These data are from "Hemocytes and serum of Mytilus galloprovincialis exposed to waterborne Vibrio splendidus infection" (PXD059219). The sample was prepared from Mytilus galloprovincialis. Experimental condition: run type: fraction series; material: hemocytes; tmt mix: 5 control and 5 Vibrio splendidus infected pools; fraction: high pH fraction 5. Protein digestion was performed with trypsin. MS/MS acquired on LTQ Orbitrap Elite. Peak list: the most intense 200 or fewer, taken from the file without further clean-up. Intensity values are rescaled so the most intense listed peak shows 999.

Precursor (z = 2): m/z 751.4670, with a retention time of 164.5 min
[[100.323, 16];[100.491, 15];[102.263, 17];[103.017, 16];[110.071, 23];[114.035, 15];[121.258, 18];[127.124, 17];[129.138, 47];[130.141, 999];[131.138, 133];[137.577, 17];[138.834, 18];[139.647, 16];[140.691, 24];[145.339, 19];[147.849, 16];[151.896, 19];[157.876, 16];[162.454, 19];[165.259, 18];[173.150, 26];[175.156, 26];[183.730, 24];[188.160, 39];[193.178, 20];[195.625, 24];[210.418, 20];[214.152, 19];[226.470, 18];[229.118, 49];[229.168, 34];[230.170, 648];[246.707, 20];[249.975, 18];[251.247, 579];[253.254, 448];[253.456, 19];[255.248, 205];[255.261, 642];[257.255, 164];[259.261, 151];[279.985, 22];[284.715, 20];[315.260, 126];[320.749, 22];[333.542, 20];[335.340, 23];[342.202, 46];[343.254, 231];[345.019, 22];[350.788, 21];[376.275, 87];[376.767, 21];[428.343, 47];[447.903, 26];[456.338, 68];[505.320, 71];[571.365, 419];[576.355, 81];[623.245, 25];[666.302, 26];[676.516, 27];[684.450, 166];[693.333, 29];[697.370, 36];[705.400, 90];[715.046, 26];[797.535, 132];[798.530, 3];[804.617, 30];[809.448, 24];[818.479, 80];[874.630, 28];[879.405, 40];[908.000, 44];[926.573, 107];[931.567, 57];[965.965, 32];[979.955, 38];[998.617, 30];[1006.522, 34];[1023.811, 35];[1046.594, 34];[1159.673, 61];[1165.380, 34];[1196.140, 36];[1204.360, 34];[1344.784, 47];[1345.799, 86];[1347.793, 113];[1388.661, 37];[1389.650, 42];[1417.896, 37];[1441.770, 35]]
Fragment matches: y1 +K[TMT6plex] (376.275) | y2 +E (505.320) | y3 +A (576.355) | y4 +E (705.400) | y5 +L (818.479) | y6 +L (931.567) | y7 +D (1046.594) | y8 +I (1159.673) | b1 +[TMT6plex]-L (343.254) | b2 +I (456.338) | b3 +D (571.365) | b4 +L (684.450) | b5 +L (797.535) | b6 +E (926.573) | a1 (315.260) | a2 (428.343) | int(IDL) (342.202) | whole tag (230.170) | tag reporter (127.124) | tag reporter (129.138) | tag reporter (130.141) | tag reporter (131.138)
Suggested sequence: [TMT6plex]-LIDLLEAEK[TMT6plex], probability 99%
Elemental formula: C63[13C]8H122N12[15N]2O20; Share of listed intensity explained: 48%; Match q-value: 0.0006